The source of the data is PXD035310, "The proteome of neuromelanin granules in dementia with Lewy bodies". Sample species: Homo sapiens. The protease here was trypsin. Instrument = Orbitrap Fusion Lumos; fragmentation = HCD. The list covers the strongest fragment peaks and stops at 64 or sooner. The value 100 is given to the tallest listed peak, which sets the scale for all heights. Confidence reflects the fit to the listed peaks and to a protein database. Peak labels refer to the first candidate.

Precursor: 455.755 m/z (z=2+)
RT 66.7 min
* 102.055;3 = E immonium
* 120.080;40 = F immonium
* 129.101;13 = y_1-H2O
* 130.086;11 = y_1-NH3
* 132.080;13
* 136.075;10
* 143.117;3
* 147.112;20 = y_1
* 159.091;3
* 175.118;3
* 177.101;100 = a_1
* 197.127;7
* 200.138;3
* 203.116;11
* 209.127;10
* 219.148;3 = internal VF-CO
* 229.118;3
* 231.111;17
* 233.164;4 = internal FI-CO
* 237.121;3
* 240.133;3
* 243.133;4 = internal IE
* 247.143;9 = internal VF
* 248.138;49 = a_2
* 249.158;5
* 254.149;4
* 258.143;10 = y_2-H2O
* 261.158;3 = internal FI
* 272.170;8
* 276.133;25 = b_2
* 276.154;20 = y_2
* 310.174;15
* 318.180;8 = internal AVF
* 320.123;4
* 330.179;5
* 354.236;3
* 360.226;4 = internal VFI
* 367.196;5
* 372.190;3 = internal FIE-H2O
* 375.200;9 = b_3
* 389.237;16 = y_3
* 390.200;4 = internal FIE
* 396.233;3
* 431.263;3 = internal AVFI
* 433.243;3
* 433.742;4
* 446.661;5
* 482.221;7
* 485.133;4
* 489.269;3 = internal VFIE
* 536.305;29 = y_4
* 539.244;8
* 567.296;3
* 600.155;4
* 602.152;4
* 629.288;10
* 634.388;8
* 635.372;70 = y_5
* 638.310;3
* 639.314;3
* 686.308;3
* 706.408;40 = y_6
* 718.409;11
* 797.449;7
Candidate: (cam)-FAVFIEK [85%] / another sequence or form [15%]
Modified residues: carbamidomethylation on the N-terminus
Theoretical neutral mass: 909.4960 Da
Matched intensity: 69%
Order not fixed by the main ion series: none